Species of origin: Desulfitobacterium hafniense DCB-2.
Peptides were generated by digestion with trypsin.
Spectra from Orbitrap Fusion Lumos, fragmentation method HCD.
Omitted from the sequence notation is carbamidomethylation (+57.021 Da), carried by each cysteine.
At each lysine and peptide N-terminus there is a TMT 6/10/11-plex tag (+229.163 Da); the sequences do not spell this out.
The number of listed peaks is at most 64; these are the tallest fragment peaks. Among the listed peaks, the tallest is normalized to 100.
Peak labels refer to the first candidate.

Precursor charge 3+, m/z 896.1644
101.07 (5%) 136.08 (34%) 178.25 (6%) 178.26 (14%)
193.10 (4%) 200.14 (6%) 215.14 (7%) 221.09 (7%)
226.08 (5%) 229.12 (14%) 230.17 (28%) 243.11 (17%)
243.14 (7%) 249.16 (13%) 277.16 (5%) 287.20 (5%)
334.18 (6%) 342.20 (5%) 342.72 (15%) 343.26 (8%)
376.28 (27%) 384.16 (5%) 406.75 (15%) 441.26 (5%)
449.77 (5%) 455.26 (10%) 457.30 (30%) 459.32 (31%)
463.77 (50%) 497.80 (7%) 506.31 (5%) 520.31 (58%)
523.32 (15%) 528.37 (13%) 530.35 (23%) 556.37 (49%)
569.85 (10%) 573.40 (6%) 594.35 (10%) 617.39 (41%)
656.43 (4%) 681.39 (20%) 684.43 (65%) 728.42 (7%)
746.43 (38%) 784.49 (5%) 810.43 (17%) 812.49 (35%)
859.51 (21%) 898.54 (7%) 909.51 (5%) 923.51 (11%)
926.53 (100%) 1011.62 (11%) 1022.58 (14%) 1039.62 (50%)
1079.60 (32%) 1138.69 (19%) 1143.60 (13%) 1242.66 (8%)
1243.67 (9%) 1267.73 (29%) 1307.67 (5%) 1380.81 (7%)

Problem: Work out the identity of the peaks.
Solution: y1 at 376.28, y2 at 523.32, y3 at 594.35, y4 at 681.39, y5 at 810.43, y6 at 923.51, y8 at 1143.60, b1 at 343.26, b2 at 457.30, b3 at 556.37, b4 at 684.43, b5 at 812.49, b6 at 926.53, b7 at 1039.62, b8 at 1138.69, b9 at 1267.73, b10 at 1380.81, y2-CH4SO at 459.32, y3-CH4SO at 530.35, y4-CH4SO at 617.39, y5-CH4SO at 746.43, y6-CH4SO at 859.51, y8-CH4SO at 1079.60, y9-CH4SO at 1242.66, b6-NH3 at 909.51, b7-NH3 at 1022.58, a3 at 528.37, a4 at 656.43, a5 at 784.49, a6 at 898.54, a7 at 1011.62, int. YG-CO at 193.10, int. EL-CO at 215.14, int. YG at 221.09, int. VE at 229.12, int. QN at 243.11, int. EL at 243.14, int. LY-CO at 249.16, int. LY at 277.16, int. LYG at 334.18, int. IVE at 342.20, int. YGY at 384.16, Imm-Q at 101.07, Imm-Y at 136.08, whole tag at 230.17, y9-CH4SO 13C at 1243.67

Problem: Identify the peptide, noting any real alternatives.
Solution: INVQQNIVELYGYLESAM[Oxidation]K 0.99

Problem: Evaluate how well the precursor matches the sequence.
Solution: +9.7 ppm, based on a calculated m/z of 896.1557.